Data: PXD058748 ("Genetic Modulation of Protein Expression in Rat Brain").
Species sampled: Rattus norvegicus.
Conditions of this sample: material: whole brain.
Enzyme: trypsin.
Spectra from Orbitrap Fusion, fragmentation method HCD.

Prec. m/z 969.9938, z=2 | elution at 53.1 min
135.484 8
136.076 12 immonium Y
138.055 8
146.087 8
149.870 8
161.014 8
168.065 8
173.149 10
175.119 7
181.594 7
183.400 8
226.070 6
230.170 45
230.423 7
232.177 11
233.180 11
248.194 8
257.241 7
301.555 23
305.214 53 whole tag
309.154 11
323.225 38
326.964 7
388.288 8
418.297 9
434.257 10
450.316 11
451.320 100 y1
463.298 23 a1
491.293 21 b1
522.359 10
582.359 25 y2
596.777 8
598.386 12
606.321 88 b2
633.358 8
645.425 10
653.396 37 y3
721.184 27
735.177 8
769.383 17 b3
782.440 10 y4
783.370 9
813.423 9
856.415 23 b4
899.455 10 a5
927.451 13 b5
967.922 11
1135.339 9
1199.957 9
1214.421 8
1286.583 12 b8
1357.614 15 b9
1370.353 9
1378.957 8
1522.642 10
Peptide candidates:
* [TMTpro]-WDYSATEEAMK[TMTpro] (prob. 99%)
Mods: a TMTpro tag on the N-terminus and a TMTpro tag on K11
Elemental formula: C74[13C]14H133N15[15N]4O27S
Explained intensity: 50%
Cleavages seen: 9 of 10
From protein: Lariat debranching enzyme (Dbr1, A6I2E0)
Position in protein: 315-325
Residues whose order the peaks leave open: T6-E7